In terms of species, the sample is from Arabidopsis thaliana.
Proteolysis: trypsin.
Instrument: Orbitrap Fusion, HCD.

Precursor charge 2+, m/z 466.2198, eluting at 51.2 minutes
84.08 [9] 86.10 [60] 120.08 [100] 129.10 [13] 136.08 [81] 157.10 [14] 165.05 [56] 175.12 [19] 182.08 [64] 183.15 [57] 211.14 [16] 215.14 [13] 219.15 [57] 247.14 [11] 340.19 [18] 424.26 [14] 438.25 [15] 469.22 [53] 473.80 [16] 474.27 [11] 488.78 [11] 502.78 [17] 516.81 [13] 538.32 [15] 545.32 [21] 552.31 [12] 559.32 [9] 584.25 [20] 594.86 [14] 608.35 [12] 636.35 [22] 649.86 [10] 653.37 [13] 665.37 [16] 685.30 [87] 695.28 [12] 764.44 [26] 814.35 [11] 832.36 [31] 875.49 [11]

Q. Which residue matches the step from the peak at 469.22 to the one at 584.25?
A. The gap comes to 115.03. The residue that fits is aspartate (D), residue mass 115.03.

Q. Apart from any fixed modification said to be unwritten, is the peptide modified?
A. Modifications to report: none.

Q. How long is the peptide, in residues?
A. A total of 7 residues.

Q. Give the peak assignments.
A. 175.12 -> y1 +R | 469.22 -> y3 +YM | 584.25 -> y4 +D | 685.30 -> y5 +T | 832.36 -> y6 +F | 247.14 -> b2 +VF | 814.35 -> y6-H2O | 219.15 -> a2 | 120.08 -> Imm-F | 136.08 -> Imm-Y

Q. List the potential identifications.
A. VFTDYMR
Confidence: 99%

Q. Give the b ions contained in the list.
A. b2.

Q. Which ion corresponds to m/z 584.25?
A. Assignment for m/z 584.25: y4, i.e. the last 4 residues (DYMR), charge 1+.

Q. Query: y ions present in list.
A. y1, y3, y4, y5 and y6.

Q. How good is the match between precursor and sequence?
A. The m/z calculates to 466.2207, so the error is -2.0 ppm.